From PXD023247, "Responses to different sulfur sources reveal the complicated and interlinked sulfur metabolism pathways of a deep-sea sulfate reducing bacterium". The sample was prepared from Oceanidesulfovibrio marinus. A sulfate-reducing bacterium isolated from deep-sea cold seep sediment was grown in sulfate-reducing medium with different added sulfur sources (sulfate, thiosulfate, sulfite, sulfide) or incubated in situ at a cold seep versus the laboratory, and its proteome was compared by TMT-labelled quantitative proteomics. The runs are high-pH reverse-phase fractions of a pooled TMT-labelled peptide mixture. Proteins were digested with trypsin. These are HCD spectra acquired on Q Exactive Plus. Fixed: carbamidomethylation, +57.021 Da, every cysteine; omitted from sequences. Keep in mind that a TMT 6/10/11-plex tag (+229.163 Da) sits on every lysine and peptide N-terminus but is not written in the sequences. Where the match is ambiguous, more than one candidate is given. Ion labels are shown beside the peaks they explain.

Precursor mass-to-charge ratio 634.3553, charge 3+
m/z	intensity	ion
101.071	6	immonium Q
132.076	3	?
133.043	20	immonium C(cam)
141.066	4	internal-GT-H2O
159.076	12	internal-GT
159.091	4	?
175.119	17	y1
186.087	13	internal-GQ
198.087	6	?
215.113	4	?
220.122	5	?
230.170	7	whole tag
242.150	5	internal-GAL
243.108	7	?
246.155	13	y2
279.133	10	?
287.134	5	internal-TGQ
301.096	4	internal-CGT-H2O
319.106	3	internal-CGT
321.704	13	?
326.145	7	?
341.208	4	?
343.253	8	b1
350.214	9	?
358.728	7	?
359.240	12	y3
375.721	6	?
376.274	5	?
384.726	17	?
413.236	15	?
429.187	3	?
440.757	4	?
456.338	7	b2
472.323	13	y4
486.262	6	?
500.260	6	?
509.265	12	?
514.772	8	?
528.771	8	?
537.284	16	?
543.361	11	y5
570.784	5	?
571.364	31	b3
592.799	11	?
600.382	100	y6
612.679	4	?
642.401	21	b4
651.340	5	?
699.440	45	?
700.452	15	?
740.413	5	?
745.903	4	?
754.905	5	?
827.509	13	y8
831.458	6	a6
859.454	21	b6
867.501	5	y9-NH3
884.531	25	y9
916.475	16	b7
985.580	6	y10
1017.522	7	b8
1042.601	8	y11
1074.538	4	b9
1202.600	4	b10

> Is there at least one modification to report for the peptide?
No reportable modification.

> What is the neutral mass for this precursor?
Using (m/z − 1.00728) × 3, the mass is 1900.044 Da.

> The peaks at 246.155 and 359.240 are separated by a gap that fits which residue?
For a gap of 113.085, the match is leucine or isoleucine (L/I), with residue mass 113.084.

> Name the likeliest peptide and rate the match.
1) ILDAGCGTGQVGALLAR	99%